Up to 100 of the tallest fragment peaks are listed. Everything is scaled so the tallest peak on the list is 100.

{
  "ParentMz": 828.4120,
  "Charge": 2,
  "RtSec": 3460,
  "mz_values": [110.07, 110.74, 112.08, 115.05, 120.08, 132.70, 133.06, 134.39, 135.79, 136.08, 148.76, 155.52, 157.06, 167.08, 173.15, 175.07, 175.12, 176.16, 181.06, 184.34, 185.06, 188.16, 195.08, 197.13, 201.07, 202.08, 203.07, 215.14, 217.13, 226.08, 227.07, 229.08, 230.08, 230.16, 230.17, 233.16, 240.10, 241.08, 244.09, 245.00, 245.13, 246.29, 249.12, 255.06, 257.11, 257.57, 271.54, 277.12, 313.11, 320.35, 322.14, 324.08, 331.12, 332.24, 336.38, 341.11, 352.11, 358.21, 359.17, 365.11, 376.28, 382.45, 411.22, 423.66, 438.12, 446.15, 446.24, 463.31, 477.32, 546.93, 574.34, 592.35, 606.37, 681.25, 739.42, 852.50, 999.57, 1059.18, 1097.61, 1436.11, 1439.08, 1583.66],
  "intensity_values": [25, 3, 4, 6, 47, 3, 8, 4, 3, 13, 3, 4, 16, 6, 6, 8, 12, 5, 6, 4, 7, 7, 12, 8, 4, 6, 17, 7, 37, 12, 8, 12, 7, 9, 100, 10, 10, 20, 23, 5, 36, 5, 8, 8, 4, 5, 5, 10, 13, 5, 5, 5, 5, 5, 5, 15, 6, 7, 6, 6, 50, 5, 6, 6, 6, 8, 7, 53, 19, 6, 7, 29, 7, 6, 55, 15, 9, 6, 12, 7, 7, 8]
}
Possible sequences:
1. SDQDNPFIFESK(tmt), probability 99%
PTMs: a TMT 6/10/11-plex tag on K12
Chemical formula: C71[13C]4H111N16[15N]O25
Calculated monoisotopic mass: 1654.8042 Da
Precursor mass error: +3.2 ppm
Bonds covered: 9 of 11
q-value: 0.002
Explained peaks: {"intact tag": 230.17, "y4": 739.42, "y2": 463.31, "y1": 376.28, "immonium F": 120.08, "y3": 592.35, "b2": 203.07, "y5": 852.50, "b3-H2O": 313.11, "y6": 999.57, "a2": 175.07, "b4": 446.15, "int PFI": 358.21, "y3-H2O": 574.34, "b2-H2O": 185.06, "int NPF": 359.17, "b3": 331.12}

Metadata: The sample derives from Lathyrus oleraceus subsp. oleraceus. The sample: material: seed protein isolate. The digestion used trypsin. The instrument in this experiment was Q Exactive; ions were fragmented by HCD.